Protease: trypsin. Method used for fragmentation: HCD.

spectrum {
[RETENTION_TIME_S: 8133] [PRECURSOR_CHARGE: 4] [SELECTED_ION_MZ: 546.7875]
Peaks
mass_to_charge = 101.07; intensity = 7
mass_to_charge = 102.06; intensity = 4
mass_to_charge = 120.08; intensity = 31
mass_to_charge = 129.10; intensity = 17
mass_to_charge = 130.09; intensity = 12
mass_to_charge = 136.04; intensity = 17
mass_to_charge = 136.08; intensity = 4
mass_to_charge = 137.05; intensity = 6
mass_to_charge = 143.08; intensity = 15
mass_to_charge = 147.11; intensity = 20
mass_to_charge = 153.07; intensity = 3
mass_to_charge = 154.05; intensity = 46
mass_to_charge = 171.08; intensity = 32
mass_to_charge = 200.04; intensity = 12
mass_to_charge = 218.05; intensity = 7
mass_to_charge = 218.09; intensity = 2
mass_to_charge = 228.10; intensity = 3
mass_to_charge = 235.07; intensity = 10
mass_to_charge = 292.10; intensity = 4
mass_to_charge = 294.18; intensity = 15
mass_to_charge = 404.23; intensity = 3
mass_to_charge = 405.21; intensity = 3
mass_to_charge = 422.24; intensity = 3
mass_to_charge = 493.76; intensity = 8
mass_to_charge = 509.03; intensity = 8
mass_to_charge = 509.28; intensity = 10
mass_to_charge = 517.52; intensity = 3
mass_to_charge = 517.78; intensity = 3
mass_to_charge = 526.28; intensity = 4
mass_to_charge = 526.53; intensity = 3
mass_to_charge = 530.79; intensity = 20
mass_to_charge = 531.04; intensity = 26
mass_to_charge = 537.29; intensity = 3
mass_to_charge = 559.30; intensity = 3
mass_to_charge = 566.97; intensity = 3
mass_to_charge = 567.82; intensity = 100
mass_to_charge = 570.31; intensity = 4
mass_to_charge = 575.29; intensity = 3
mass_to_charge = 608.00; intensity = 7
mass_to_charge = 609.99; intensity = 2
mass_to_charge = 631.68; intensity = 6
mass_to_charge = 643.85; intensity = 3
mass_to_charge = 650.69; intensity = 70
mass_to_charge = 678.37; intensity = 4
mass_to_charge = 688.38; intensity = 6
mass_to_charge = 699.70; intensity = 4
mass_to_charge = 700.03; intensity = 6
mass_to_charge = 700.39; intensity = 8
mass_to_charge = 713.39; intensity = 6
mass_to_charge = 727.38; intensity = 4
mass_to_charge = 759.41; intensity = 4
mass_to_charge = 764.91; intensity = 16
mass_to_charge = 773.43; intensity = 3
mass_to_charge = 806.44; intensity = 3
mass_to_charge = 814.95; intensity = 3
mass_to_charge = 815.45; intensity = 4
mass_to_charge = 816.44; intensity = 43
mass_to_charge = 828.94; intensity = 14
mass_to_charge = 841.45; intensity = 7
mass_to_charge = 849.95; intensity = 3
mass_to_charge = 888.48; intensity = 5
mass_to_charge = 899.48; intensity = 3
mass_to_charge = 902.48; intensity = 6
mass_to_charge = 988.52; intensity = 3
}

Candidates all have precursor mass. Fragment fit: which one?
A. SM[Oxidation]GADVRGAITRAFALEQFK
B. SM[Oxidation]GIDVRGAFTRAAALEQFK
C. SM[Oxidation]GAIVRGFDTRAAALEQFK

Answer: C

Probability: 99%
Peak assignments: [(147.11, "y1"), (294.18, "y2"), (422.24, "y3"), (806.44, "y7"), (567.82, "y10^2"), (727.38, "y13^2"), (570.31, "y15^3"), (608.00, "y16^3"), (631.68, "y17^3"), (650.69, "y18^3"), (699.70, "y19^3"), (235.07, "b2"), (292.10, "b3"), (129.10, "y1-18"), (130.09, "y1-17"), (404.23, "y3-18"), (405.21, "y3-17"), (559.30, "y10-17^2"), (171.08, "b2-64"), (228.10, "b3-64"), (530.79, "parent-64^4"), (143.08, "internal AA"), (101.07, "immonium Q"), (102.06, "immonium E"), (120.08, "immonium F"), (531.04, "parent-64^4 13C"), (700.03, "y19^3 13C")]